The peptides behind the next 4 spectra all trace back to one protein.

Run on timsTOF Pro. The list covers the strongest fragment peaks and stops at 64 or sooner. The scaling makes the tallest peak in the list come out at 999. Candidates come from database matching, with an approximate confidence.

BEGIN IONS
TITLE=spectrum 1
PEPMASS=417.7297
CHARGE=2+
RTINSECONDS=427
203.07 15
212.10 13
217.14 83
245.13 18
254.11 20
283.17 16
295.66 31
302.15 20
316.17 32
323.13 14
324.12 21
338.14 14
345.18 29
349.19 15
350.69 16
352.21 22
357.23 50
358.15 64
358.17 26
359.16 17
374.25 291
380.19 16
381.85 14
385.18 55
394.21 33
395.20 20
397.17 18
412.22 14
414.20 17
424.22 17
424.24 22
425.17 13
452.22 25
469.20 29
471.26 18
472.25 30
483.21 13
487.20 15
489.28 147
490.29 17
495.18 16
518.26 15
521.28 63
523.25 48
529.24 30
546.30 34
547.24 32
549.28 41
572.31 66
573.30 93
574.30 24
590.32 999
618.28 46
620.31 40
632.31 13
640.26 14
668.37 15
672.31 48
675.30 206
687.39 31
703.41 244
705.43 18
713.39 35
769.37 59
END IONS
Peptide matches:
- MITDKAR, high
Fragment matches: 374.25 (y3) | 489.28 (y4) | 590.32 (y5) | 295.66 (y5^2+) | 703.41 (y6) | 352.21 (y6^2+) | 245.13 (b2) | 357.23 (y3-NH3) | 471.26 (y4-H2O) | 472.25 (y4-NH3) | 572.31 (y5-H2O) | 573.30 (y5-NH3) | 217.14 (a2) | 345.18 (int(TDK))

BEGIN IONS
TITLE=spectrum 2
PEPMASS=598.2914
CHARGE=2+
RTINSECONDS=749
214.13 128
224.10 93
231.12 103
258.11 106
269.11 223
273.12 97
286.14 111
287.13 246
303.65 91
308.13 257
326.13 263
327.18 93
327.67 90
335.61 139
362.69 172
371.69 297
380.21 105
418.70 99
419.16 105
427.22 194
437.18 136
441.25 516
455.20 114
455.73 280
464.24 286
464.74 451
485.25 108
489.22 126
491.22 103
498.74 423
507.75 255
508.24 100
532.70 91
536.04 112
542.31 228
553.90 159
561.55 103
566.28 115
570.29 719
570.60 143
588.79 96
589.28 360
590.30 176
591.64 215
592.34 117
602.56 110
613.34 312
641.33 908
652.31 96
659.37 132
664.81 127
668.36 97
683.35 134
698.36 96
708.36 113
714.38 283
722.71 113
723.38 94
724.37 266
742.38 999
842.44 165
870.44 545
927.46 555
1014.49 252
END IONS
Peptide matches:
- GRVQEATQGSY, high
Fragment matches: 269.11 (y2) | 326.13 (y3) | 214.13 (b2) | 441.25 (b4) | 570.29 (b5) | 641.33 (b6) | 742.38 (b7) | 371.69 (b7^2+) | 870.44 (b8) | 927.46 (b9) | 464.24 (b9^2+) | 1014.49 (b10) | 507.75 (b10^2+) | 308.13 (y3-H2O) | 724.37 (b7-H2O) | 362.69 (b7-H2O^2+) | 427.22 (b8-NH3^2+) | 455.73 (b9-NH3^2+) | 498.74 (b10-H2O^2+) | 542.31 (a5) | 613.34 (a6) | 589.28 (p-H2O^2+) | 258.11 (int(QE)) | 287.13 (int(TQG))

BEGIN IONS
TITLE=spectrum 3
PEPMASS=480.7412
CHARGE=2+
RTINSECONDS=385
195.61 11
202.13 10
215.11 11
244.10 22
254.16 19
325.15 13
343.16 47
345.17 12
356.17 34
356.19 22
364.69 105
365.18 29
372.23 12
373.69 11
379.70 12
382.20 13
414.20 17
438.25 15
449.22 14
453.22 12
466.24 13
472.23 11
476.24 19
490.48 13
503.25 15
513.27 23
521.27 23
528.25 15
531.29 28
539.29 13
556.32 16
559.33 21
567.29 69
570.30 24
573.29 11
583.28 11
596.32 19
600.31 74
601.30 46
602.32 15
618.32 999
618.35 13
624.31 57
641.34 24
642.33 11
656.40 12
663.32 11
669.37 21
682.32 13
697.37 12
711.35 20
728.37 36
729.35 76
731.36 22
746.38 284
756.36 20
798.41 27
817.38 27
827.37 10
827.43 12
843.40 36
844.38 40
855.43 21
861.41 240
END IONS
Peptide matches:
- VDQPRTTGS, high
Fragment matches: 521.27 (y5) | 618.32 (y6) | 746.38 (y7) | 373.69 (y7^2+) | 861.41 (y8) | 343.16 (b3) | 596.32 (b5) | 697.37 (b6) | 798.41 (b7) | 855.43 (b8) | 600.31 (y6-H2O) | 601.30 (y6-NH3) | 728.37 (y7-H2O) | 729.35 (y7-NH3) | 364.69 (y7-H2O^2+) | 365.18 (y7-NH3^2+) | 843.40 (y8-H2O) | 844.38 (y8-NH3) | 325.15 (b3-H2O) | 669.37 (a6) | 827.43 (a8) | 472.23 (p-NH3^2+) | 244.10 (int(DQ)) | 254.16 (int(PR))

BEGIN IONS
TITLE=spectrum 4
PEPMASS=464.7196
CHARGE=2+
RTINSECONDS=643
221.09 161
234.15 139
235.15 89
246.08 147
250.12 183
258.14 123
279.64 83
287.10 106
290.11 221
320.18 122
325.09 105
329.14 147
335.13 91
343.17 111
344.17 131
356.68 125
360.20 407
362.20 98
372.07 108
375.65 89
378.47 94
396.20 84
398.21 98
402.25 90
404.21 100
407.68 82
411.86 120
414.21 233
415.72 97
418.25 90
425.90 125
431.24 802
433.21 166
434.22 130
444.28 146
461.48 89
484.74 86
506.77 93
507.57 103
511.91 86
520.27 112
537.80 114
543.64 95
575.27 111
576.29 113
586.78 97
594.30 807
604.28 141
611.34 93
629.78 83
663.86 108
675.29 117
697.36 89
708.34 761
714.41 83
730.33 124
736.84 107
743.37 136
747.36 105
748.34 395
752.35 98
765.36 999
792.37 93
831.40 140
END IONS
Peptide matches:
- YGNYAQGR, high
Fragment matches: 360.20 (y3) | 431.24 (y4) | 594.30 (y5) | 708.34 (y6) | 765.36 (y7) | 221.09 (b2) | 335.13 (b3) | 343.17 (y3-NH3) | 414.21 (y4-NH3) | 748.34 (y7-NH3)

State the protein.
Oleosin (LOC101488878, A0A1S2Y8R4, Cicer arietinum).

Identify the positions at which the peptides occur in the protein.
VDQPRTTGS (2-10), MITDKAR (122-128), YGNYAQGR (137-144), GRVQEATQGSY (143-153).

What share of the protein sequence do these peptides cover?
33 of 153 residues covered (22%).